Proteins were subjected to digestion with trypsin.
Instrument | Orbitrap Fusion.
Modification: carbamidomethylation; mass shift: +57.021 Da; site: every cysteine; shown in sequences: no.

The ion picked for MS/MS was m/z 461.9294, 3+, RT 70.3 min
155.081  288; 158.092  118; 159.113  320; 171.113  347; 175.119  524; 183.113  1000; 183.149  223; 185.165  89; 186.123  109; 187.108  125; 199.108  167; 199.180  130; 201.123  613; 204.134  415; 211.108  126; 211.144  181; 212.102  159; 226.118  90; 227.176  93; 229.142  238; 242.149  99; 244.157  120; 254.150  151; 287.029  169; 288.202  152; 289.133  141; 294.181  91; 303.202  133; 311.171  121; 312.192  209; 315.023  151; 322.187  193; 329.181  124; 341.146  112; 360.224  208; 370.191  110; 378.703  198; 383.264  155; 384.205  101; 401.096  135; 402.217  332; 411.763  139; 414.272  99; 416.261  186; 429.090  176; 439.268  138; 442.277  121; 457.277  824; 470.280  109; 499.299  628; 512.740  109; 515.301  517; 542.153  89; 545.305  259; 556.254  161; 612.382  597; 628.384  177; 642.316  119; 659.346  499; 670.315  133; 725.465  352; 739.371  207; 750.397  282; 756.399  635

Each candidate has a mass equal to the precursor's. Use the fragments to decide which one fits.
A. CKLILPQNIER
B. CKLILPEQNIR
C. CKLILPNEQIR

C = CKLILPNEQIR. Matched ions (b and y): 9 for A, 10 for B and 12 for C.

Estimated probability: 0.99
Ion assignments: 175.119 y_1 | 288.202 y_2 | 416.261 y_3 | 545.305 y_4 | 659.346 y_5 | 756.399 y_6 | 378.703 y_6^2 | 612.382 y_10^2 | 289.133 b_2 | 402.217 b_3 | 515.301 b_4 | 628.384 b_5 | 158.092 y_1-17 | 642.316 y_5-17 | 739.371 y_6-17 | 370.191 y_6-17^2 | 384.205 b_3-18 | 341.146 int. PNE